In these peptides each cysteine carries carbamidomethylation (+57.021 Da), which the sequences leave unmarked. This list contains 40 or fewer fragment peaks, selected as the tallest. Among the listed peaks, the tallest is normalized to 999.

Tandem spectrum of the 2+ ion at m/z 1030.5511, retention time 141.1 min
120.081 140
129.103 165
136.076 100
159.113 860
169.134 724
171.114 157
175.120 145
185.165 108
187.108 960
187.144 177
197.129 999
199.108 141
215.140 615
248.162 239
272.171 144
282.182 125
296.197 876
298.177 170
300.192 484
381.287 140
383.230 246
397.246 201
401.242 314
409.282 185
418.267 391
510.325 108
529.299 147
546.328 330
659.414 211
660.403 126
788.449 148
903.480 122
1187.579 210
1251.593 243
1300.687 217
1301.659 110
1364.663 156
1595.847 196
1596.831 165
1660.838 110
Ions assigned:
* 248.162 = y2+
* 418.267 = y4+
* 546.328 = y5+
* 659.414 = y6+
* 788.449 = y7+
* 903.480 = y8+
* 1251.593 = y11+
* 1364.663 = y12+
* 187.108 = b2+
* 300.192 = b3+
* 401.242 = b4+
* 129.103 = y1-H2O+
* 529.299 = y5-NH3+
* 282.182 = b3-H2O+
* 383.230 = b4-H2O+
* 159.113 = a2+
* 169.134 = int(PV-CO)
* 171.114 = int(GL)
* 187.144 = int(LT-CO)
* 197.129 = int(PV)
* 199.108 = int(TP)
* 215.140 = int(LT)
* 296.197 = int(PVV)
* 298.177 = int(TPV)
* 397.246 = int(TPVV)
* 409.282 = int(PVVI)
Peptide: SVLTPVVISNM[Oxidation]DEIQGLTK
Confidence in the match: 0.99
Molecular formula: C89H154N22O31S; Calculated mass: 2059.0871 Da; Error: +0.3 ppm; Intensity explained: 82%; Bond coverage: 11 of 18; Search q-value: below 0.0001; Protein: PTS system glucose-specific EIIA component (crr, B4EZR8); Protein's organism: Proteus mirabilis; Residues whose order the peaks leave open: S1-V2, P5-V7, S9-M11, G16-L17, T18-K19

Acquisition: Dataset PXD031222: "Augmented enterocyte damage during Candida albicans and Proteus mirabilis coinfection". Species in the dataset: Candida albicans and Proteus mirabilis HI4320. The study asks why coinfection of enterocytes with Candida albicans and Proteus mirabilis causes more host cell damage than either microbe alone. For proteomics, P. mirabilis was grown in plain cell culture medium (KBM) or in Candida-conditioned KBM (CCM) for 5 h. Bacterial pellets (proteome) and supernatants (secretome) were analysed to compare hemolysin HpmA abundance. Sample conditions: strain: HI4320; medium: KBM cell culture medium; treatment: none (unconditioned medium); time: 5 h. Protein cleavage by trypsin. Which instrument? Q Exactive HF.